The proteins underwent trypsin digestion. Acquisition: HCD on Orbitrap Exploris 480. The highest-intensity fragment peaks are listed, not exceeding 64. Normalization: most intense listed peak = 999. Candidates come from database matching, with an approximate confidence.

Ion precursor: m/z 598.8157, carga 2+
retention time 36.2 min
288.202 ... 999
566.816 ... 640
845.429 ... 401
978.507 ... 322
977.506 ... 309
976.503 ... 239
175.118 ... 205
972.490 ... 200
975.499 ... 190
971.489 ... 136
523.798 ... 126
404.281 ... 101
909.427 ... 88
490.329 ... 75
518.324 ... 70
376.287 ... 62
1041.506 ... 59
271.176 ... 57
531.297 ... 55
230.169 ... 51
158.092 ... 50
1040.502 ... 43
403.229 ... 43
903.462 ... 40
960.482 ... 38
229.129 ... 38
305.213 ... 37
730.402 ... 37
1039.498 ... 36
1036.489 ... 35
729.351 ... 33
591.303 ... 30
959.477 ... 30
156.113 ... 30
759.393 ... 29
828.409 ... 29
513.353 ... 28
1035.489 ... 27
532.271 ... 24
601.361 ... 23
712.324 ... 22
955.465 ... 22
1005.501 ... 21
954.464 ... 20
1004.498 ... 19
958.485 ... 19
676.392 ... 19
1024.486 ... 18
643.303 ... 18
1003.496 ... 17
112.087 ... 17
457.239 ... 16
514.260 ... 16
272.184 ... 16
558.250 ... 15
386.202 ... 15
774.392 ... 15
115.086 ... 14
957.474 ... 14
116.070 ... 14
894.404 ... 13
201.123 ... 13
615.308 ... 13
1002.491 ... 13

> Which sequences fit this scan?
[TMTpro]-VNM[Oxidation]EDLR
Match confidence: 99%

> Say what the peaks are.
immonium R-NH3: 112.087
y1-NH3: 158.092
y1: 175.118
y2-NH3: 271.176
y2: 288.202
whole tag: 305.213
a1: 376.287
y3-NH3: 386.202
y3: 403.229
b1: 404.281
a2: 490.329
y4-H2O: 514.260
b2: 518.324
y4: 532.271
precursor-CH4SO(2+): 566.816
b3-CH4SO: 601.361
y5-CH4SO: 615.308
y6-CH4SO: 729.351
b4-CH4SO: 730.402
b5-CH4SO: 845.429
b5: 909.427
b6-H2O: 1004.498
b6-H2O 13C: 1005.501

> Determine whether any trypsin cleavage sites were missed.
Missed sites: 0.

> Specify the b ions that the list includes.
b1, b2 and b5.

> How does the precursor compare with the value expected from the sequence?
The error is -1.9 ppm relative to the theoretical m/z of 598.8169.

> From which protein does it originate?
Septin-6 (SEPTIN6, Q14141), residues 281 to 287; number of other genes with the same peptide: 2.